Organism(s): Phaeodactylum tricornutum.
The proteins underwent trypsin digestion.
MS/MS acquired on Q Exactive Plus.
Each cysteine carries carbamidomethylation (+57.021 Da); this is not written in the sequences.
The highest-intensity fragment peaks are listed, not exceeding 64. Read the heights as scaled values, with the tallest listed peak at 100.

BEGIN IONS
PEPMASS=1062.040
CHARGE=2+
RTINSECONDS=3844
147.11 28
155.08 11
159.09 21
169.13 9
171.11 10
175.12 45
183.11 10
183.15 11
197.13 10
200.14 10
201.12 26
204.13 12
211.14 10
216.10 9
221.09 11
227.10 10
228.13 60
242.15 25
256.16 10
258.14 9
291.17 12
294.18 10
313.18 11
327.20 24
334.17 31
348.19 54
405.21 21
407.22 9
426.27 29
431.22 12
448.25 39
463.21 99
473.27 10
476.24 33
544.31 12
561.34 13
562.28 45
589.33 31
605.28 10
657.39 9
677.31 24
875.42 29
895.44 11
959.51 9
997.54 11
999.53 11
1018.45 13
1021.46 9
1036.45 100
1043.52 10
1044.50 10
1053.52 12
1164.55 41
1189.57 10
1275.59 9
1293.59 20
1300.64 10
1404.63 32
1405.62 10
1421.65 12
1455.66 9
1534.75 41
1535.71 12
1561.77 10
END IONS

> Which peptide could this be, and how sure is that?
YGLAALLQEKPFDDVN(+0.98)GSGK (confidence 99%)

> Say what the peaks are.
y1 (147.11); internal GL (171.11); y2 (204.13); b2 (221.09); internal LQ (242.15); internal LAA (256.16); internal EK (258.14); y3 (291.17); internal GLAA (313.18); b3 (334.17); y4 (348.19); b4 (405.21); internal ALLQ (426.27); a5 (448.25); y5 (463.21); b5 (476.24); b10++ (544.31); a6 (561.34); y6 (562.28); b6 (589.33); y7 (677.31); y17++ (895.44); b9 (959.51); y10-H2O (1018.45); y10 (1036.45); precursor-NH3++ (1053.52); y11 (1164.55); y12-H2O (1275.59); y12 (1293.59); y13-NH3 (1404.63); y13 (1421.65); y14 (1534.75); b14 (1561.77)

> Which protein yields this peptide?
GLNA, glutamine synthase (GLNA, B7G6Q6), residues 331 to 350.